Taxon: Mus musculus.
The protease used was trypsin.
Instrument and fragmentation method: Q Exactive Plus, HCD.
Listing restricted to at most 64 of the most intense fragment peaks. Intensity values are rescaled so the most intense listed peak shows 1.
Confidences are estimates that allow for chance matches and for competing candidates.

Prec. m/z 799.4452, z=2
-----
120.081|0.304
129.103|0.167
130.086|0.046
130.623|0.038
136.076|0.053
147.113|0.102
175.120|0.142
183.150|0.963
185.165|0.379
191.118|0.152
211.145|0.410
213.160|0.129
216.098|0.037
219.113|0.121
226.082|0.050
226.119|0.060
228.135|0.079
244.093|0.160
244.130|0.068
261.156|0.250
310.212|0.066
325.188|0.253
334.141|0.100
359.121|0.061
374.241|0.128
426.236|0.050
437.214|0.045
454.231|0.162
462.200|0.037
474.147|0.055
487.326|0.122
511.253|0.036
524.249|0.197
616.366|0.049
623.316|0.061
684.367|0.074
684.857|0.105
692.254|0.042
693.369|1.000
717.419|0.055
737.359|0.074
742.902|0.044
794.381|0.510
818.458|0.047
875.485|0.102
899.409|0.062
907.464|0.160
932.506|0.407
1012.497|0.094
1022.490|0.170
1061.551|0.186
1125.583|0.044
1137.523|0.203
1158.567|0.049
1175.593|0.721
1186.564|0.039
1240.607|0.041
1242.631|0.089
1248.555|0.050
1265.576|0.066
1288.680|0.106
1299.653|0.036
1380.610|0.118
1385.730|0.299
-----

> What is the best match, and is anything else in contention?
  LVPINEGGTTELLNK | secure

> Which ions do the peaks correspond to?
y1-H2O	129.103
y1-NH3	130.086
y1	147.113
PI-CO internal	183.150
a2	185.165
PI internal	211.145
b2	213.160
GGT internal	216.098
NE-H2O internal	226.082
IN internal	228.135
NE internal	244.093
y2-NH3	244.130
y2	261.156
b3	310.212
PIN internal	325.188
y3	374.241
PINE internal	454.231
y4	487.326
PINEG internal	511.253
y5	616.366
y13-H2O(2+)	684.367
y13-NH3(2+)	684.857
y13(2+)	693.369
y6	717.419
y14(2+)	742.902
y7	818.458
y8	875.485
y9	932.506
y10	1061.551
y11-NH3	1158.567
y11	1175.593
y12	1288.680
y13	1385.730
Looks chimeric with: FADQDDIGNVSFDR [z=2] - y1 175.120, b2 219.113, b3 334.141, y3 437.214, b4 462.200, y4 524.249, y5 623.316, b6 692.254, y6 737.359, y7 794.381, y8 907.464, y9 1022.490, y10 1137.523, y11 1265.576, y12 1380.610